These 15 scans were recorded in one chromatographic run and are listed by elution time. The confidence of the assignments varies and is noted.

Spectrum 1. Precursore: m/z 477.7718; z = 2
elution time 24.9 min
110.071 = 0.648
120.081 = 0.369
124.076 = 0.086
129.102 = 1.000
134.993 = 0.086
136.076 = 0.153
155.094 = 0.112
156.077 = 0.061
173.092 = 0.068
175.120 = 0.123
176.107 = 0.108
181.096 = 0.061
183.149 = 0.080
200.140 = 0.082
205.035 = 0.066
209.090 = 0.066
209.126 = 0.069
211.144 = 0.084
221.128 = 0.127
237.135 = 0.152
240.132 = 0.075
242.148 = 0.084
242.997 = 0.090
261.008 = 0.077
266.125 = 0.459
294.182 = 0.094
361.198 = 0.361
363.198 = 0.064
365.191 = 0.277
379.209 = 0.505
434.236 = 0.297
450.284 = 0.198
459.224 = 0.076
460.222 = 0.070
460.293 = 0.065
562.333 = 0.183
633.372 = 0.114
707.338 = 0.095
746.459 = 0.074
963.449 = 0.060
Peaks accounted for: [(175.120, "y1 +R"), (363.198, "y3 +TS"), (434.236, "y4 +A"), (562.333, "y5 +K"), (633.372, "y6 +A"), (746.459, "y7 +L"), (209.090, "b2 +[Gln->pyro-Glu]-QP"), (181.096, "a2"), (294.182, "a3")]
Best match: [Gln->pyro-Glu]-QPLAKATSR
Posterior probability: 99%
Runners-up: -
Monoisotopic mass: 953.5294 Da | Intensity explained: 16% | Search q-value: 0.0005 | From protein: Trifunctional purine biosynthetic protein adenosine-3 (GART, P22102) | Organism: Homo sapiens

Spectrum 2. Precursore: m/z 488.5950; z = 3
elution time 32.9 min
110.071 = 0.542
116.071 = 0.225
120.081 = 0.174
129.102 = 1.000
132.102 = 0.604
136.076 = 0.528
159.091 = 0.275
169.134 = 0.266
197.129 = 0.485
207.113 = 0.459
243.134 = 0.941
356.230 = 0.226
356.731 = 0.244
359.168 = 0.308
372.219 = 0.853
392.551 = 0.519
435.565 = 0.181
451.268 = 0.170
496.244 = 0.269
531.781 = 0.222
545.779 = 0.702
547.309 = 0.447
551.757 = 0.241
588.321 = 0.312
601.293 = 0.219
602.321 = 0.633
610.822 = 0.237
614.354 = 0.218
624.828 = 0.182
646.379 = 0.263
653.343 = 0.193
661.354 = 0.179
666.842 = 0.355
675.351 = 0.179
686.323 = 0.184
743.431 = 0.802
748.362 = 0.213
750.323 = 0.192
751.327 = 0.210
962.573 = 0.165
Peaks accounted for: [(132.102, "y1 +L"), (588.321, "y5"), (610.822, "y11++"), (359.168, "b3 +RSD"), (748.362, "b7"), (496.244, "b9++ +KD"), (545.779, "b10++ +V"), (602.321, "b11++ +I"), (666.842, "b12++ +E"), (243.134, "y2-H2O")]
Best match: RSDSSSKKDVIEL
Posterior probability: 99%
Runners-up: -
Monoisotopic mass: 1462.7627 Da | Intensity explained: 31% | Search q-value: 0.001 | From protein: Protein disulfide-isomerase A6 (PDIA6, Q15084) | Organism: Homo sapiens

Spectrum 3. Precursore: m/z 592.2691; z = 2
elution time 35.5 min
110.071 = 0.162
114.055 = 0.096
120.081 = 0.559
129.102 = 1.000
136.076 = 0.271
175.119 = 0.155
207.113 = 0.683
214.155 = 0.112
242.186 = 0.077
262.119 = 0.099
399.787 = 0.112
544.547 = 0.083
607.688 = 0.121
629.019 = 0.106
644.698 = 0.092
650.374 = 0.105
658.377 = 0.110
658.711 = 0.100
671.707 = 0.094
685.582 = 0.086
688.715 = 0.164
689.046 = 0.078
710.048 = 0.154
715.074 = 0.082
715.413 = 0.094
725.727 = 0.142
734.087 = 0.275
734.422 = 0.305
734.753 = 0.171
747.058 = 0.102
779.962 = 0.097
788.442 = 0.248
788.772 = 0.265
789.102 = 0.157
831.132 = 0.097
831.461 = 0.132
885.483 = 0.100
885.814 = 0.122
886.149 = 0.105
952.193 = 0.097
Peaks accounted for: [(262.119, "b2 +FN"), (120.081, "F immonium")]
Best match: FNELKGETMD
Posterior probability: 60%
Runners-up: -

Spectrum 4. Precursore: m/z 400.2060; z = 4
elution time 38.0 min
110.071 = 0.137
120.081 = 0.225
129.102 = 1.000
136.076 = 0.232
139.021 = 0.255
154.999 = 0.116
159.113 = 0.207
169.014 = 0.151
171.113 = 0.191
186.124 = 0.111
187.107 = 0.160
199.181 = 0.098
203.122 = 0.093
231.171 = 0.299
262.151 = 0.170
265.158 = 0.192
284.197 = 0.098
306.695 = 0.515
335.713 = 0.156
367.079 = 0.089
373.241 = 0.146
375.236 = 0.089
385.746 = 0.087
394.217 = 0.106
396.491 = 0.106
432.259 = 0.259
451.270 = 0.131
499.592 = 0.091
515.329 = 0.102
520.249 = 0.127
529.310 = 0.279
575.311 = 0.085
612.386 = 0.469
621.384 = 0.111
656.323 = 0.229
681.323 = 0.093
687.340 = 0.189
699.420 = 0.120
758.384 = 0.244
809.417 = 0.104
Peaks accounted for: [(687.340, "y5"), (758.384, "y6 +A"), (656.323, "y10++"), (499.592, "y12+++ +GK"), (120.081, "F immonium"), (136.076, "Y immonium")]
Best match: TGKYFDKASYRVY
Posterior probability: 90%
Runners-up: -
Monoisotopic mass: 1596.7936 Da | Intensity explained: 16% | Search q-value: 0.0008 | From protein: Transketolase (TKT, P29401) | Organism: Homo sapiens

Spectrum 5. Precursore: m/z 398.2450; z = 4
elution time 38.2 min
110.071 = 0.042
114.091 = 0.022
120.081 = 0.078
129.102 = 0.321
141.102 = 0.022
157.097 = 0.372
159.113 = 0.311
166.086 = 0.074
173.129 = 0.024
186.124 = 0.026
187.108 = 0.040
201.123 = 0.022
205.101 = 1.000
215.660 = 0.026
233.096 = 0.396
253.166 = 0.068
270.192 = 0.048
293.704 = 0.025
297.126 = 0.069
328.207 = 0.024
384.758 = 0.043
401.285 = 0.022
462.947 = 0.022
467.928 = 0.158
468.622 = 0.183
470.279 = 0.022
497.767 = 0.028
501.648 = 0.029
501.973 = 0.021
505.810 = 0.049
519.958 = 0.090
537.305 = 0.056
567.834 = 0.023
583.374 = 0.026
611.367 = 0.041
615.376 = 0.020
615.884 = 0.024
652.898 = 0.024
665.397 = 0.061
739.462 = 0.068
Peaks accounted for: [(537.305, "y5"), (665.397, "y6 +K"), (567.834, "y10++"), (468.622, "y12+++ +IR"), (501.648, "y13+++ +V"), (187.108, "b2 +SV"), (157.097, "y2-H2O"), (159.113, "a2"), (120.081, "F immonium")]
Best match: SVIRPPFKKFSKGV
Posterior probability: 90%
Runners-up: -
Monoisotopic mass: 1588.9453 Da | Intensity explained: 29% | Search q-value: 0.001 | From protein: Dynactin subunit 5 (DCTN5, Q9BTE1) | Organism: Homo sapiens

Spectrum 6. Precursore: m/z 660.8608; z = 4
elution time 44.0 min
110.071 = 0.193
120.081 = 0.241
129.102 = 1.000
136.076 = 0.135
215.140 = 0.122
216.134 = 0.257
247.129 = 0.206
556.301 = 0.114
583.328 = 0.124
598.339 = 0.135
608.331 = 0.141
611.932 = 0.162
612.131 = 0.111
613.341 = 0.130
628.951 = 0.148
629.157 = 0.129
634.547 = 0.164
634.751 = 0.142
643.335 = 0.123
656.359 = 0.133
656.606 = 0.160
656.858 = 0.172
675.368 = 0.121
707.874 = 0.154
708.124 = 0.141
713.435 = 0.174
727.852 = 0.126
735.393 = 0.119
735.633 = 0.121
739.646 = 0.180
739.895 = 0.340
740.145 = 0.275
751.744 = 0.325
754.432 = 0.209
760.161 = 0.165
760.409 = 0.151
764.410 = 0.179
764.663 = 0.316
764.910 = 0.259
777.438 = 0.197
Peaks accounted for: [(598.339, "y5"), (754.432, "y7 +GV"), (675.368, "y12++"), (751.744, "y20+++"), (556.301, "b6"), (129.102, "y1-H2O"), (656.359, "precursor-H2O++++"), (656.606, "precursor-NH3++++"), (110.071, "H immonium"), (120.081, "F immonium"), (656.858, "precursor-NH3++++ isotope")]
Best match: ATSKPAFFAEKLHQAMKGVGTRHK
Posterior probability: 60%
Runners-up: -

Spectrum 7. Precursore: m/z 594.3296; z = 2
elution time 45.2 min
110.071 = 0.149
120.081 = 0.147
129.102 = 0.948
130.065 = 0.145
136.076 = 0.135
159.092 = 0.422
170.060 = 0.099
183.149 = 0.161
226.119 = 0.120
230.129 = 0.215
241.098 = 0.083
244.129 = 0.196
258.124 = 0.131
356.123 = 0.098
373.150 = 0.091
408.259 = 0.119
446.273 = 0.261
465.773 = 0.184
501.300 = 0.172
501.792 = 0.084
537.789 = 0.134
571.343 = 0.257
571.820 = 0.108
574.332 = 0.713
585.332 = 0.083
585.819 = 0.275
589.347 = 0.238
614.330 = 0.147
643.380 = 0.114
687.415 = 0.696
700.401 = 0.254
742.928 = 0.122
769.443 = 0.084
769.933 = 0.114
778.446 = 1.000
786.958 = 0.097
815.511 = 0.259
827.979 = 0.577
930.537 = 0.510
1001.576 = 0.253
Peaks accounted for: [(446.273, "y4"), (574.332, "y5 +Q"), (687.415, "y6 +I"), (815.511, "y7 +K"), (408.259, "y7++"), (930.537, "y8 +D"), (465.773, "y8++"), (1001.576, "y9 +A"), (258.124, "b2 +WA"), (373.150, "b3 +D"), (614.330, "b5 +KI"), (230.129, "a2"), (585.819, "precursor-NH3++"), (244.129, "int(DK)"), (159.092, "W immonium")]
Best match: WADKIQGRTI
Posterior probability: 99%
Runners-up: -
Monoisotopic mass: 1186.6459 Da | Intensity explained: 45% | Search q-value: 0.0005 | From protein: Aldehyde dehydrogenase 1A1 (ALDH1A1, P00352) | Organism: Homo sapiens

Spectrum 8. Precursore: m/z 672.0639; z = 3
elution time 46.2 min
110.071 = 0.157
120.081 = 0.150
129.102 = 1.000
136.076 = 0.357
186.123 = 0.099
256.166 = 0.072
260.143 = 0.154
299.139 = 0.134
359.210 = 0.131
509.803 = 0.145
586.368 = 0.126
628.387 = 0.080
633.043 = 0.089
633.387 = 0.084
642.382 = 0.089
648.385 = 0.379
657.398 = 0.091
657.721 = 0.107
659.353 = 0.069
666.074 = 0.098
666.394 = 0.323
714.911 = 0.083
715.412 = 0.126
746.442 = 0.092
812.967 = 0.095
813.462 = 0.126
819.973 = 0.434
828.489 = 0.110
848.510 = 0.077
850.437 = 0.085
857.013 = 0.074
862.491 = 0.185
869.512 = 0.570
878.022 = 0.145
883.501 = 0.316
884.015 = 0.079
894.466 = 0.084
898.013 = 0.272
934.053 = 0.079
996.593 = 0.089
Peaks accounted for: [(586.368, "y6"), (715.412, "y7 +E"), (883.501, "y9 +PA"), (996.593, "y10 +I"), (828.489, "y15++"), (878.022, "y16++ +V"), (628.387, "y17+++ +K"), (260.143, "b2 +MK"), (359.210, "b3 +V"), (862.491, "b7"), (509.803, "b8++ +R"), (714.911, "b12++"), (256.166, "y3-H2O"), (746.442, "y14-NH3++"), (819.973, "y15-NH3++"), (869.512, "y16-NH3++"), (812.967, "b14-NH3++"), (898.013, "b16-NH3++"), (666.394, "precursor-NH3+++"), (120.081, "F immonium"), (813.462, "b14-NH3++ isotope")]
Best match: MKVFVTRRIPAEGRVALA
Posterior probability: 90%
Runners-up: -
Monoisotopic mass: 2013.1670 Da | Intensity explained: 54% | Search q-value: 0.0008 | From protein: Glyoxylate reductase/hydroxypyruvate reductase (GRHPR, Q9UBQ7) | Organism: Homo sapiens

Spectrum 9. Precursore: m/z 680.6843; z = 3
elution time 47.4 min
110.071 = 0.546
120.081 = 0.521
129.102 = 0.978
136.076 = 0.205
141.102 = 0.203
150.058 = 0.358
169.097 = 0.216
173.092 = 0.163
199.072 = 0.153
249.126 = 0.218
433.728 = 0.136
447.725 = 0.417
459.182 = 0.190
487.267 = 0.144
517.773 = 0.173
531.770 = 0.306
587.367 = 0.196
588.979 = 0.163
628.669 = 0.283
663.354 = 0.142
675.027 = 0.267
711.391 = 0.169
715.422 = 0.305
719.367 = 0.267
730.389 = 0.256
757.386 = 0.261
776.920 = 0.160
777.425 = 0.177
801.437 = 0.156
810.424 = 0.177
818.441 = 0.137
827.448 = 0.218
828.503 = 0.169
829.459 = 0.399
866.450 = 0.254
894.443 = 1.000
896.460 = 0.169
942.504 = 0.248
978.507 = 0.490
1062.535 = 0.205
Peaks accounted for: [(150.058, "y1 +M"), (249.126, "y2 +V"), (978.507, "y9"), (459.182, "b5"), (757.386, "b8 +KIG"), (894.443, "b9 +H"), (447.725, "b9++"), (1062.535, "b11 +PA"), (531.770, "b11++"), (810.424, "b16++"), (896.460, "b18++ +TA"), (818.441, "y16-NH3++"), (199.072, "b2-H2O"), (866.450, "a9"), (141.102, "int(PA-CO)"), (169.097, "int(PA)"), (173.092, "int(AT)"), (487.267, "int(PNFK)"), (110.071, "H immonium"), (120.081, "F immonium")]
Best match: [Acetyl]-SSGNAKIGHPAPNFKATAVM
Posterior probability: 90%
Runners-up: -
Monoisotopic mass: 2039.0258 Da | Intensity explained: 55% | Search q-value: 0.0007 | From protein: Peroxiredoxin-1 (PRDX1, Q06830) | Organism: Homo sapiens

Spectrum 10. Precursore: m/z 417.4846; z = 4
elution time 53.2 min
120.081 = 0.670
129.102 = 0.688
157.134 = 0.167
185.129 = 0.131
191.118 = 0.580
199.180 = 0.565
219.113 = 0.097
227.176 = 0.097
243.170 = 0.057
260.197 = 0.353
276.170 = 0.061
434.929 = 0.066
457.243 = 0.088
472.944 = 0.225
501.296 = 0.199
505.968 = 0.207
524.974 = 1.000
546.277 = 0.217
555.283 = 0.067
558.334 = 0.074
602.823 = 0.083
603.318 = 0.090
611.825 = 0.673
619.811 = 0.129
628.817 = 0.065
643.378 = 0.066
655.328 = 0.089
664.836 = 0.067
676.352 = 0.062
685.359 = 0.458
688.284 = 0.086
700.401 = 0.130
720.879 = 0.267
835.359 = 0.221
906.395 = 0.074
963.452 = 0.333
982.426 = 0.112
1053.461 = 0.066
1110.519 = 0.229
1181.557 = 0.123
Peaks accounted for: [(260.197, "y2 +KL"), (611.825, "y10++"), (685.359, "y11++ +F"), (457.243, "y11+++"), (720.879, "y12++ +A"), (227.176, "b2 +II"), (243.170, "y2-NH3"), (602.823, "y10-H2O++"), (603.318, "y10-NH3++"), (676.352, "y11-H2O++"), (199.180, "a2"), (120.081, "F immonium")]
Best match: IIAFSDRAEEFKKL
Posterior probability: 90%
Runners-up: -
Monoisotopic mass: 1665.9090 Da | Intensity explained: 38% | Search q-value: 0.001 | From protein: Peroxiredoxin-1 (PRDX1, Q06830) | Organism: Homo sapiens

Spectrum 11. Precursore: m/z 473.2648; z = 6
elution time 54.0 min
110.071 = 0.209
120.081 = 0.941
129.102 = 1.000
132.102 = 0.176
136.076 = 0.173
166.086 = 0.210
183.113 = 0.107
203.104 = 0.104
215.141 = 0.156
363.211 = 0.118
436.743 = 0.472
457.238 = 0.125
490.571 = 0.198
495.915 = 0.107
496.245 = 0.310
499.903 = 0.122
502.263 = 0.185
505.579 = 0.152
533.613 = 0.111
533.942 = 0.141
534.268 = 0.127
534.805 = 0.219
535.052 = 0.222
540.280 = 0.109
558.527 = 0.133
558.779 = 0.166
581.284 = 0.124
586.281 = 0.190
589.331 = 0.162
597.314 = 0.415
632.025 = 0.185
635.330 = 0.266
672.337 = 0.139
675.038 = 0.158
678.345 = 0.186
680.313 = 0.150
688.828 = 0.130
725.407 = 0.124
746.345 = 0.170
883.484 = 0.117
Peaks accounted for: [(166.086, "y1 +F"), (883.484, "y14++"), (589.331, "y14+++"), (632.025, "y15+++ +K"), (675.038, "y16+++ +E"), (457.238, "b5"), (586.281, "b6 +E"), (120.081, "b3-H2O++"), (136.076, "Y immonium")]
Best match: GAKAEEILEKGLKVREYELRKNNF
Posterior probability: 90%
Runners-up: -
Monoisotopic mass: 2833.5450 Da | Intensity explained: 26% | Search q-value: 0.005 | From protein: Large ribosomal subunit protein uL5 (RPL11, P62913) | Organism: Homo sapiens

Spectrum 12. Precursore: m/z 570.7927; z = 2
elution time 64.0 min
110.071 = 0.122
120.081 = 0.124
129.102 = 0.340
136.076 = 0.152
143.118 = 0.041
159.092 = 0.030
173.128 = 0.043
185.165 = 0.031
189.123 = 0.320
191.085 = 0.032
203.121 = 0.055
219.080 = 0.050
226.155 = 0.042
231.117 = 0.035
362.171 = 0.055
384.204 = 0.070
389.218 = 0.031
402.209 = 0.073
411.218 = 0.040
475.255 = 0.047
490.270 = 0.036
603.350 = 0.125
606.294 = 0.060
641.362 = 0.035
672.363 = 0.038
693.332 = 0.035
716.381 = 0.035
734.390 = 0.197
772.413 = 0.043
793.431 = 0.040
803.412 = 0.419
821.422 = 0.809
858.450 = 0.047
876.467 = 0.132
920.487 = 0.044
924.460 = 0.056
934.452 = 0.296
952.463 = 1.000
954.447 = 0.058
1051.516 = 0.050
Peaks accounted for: [(189.123, "y2 +VA"), (226.155, "b2 +KP"), (389.218, "b3 +Y"), (490.270, "b4 +T"), (603.350, "b5 +L"), (734.390, "b6 +M"), (821.422, "b7 +S"), (411.218, "b7++"), (952.463, "b8 +M"), (716.381, "b6-H2O"), (803.412, "b7-H2O"), (402.209, "b7-H2O++"), (934.452, "b8-H2O"), (793.431, "a7"), (191.085, "int(MS-CO)"), (203.121, "int(MV-CO)"), (219.080, "int(MS)"), (231.117, "int(MV)"), (362.171, "int(PYT)"), (475.255, "int(PYTL)"), (606.294, "int(PYTLM)"), (693.332, "int(PYTLMS)"), (136.076, "Y immonium")]
Best match: KPYTLMSMVA
Posterior probability: 99%
Runners-up: -
Monoisotopic mass: 1139.5719 Da | Intensity explained: 75% | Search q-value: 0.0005 | From protein: Proteasome subunit beta type-3 (PSMB3, P49720) | Organism: Homo sapiens

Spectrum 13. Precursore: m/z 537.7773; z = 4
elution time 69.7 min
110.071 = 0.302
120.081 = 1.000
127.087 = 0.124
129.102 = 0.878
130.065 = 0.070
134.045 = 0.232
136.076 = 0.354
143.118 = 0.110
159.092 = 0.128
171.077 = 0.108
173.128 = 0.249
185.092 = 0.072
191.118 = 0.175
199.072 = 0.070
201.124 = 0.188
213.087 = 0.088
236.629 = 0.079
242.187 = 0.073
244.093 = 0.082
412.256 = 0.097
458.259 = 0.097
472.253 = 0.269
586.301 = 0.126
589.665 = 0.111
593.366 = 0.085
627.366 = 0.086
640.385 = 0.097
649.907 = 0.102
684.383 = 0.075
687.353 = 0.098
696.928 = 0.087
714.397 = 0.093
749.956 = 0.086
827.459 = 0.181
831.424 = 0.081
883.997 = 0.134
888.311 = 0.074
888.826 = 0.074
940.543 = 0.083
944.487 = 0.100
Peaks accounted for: [(472.253, "y4"), (236.629, "y4++"), (586.301, "y5 +N"), (714.397, "y6 +K"), (827.459, "y7 +I"), (940.543, "y8 +L"), (213.087, "b2 +PD"), (684.383, "y12-NH3++"), (185.092, "a2"), (120.081, "F immonium")]
Best match: PDFQEFVNKCLIKNPAER
Posterior probability: 90%
Runners-up: -
Monoisotopic mass: 2147.0834 Da | Intensity explained: 31% | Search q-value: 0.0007 | From protein: Dual specificity mitogen-activated protein kinase kinase 2 (MAP2K2, P36507) | Organism: Homo sapiens

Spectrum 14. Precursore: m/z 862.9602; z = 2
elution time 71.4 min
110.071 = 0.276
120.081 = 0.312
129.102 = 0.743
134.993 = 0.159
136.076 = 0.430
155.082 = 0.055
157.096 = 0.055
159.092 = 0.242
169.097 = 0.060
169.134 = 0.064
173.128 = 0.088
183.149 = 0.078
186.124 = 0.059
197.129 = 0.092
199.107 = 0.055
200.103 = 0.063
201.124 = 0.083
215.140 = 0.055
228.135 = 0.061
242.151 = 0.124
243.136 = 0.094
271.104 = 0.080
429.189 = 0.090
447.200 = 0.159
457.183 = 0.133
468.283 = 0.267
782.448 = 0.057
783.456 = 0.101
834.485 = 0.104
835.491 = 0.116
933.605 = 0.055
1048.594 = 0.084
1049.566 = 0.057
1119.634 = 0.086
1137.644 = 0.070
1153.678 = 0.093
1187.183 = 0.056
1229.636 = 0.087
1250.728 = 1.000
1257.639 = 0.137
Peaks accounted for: [(468.283, "y5"), (1153.678, "y11"), (1250.728, "y12 +P"), (1257.639, "b12"), (271.104, "b4-H2O"), (457.183, "b5-H2O"), (155.082, "int(PG)"), (169.097, "int(PA)"), (136.076, "Y immonium"), (159.092, "W immonium")]
Best match: GGSSWPGYVRPLPPAAI
Posterior probability: 90%
Runners-up: -
Monoisotopic mass: 1723.9046 Da | Intensity explained: 41% | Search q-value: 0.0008 | From protein: Heat shock protein beta-1 (HSPB1, P04792) | Organism: Homo sapiens

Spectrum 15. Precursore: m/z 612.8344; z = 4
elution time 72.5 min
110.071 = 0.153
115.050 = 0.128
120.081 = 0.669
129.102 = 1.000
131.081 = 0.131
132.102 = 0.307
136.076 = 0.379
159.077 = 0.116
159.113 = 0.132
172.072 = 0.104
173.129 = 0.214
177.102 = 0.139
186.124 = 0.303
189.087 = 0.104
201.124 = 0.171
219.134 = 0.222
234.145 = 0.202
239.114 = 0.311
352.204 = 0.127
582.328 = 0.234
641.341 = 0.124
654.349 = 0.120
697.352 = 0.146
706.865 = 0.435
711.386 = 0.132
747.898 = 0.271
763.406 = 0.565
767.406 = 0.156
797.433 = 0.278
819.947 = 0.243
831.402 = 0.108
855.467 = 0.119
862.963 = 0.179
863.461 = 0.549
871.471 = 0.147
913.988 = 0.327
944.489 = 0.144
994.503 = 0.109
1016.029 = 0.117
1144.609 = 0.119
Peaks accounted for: [(132.102, "y1 +L"), (219.134, "y2 +S"), (855.467, "y7"), (239.114, "b2 +TH"), (747.898, "b13++"), (797.433, "b14++ +V"), (862.963, "b15++ +M"), (201.124, "y2-H2O"), (110.071, "H immonium"), (136.076, "Y immonium")]
Best match: THIKLPRTTTESEVMKYITSL
Posterior probability: 90%
Runners-up: -
Monoisotopic mass: 2447.3094 Da | Intensity explained: 25% | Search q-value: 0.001 | From protein: C-1-tetrahydrofolate synthase, cytoplasmic (MTHFD1, P11586) | Organism: Homo sapiens

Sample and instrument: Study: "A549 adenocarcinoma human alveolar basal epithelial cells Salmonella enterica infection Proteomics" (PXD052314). The study covers Escherichia coli and Homo sapiens. Recorded for this sample: strain: A549; material: cells. Take into account that no protease digestion was applied to these peptides. Mass spectrometer: Orbitrap Exploris 480. Fragmentation method: HCD.